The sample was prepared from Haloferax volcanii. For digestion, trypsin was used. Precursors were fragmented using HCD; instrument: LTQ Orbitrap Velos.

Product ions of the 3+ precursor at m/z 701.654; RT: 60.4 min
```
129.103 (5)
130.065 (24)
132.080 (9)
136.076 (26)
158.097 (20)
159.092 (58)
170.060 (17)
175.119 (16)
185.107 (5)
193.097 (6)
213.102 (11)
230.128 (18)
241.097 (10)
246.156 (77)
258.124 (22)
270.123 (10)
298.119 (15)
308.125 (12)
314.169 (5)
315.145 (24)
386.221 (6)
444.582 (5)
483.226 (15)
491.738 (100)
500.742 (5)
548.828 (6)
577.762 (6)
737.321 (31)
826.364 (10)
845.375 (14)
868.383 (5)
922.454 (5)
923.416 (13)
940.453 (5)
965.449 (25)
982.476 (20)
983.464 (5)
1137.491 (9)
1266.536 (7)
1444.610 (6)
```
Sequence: no peptide assigned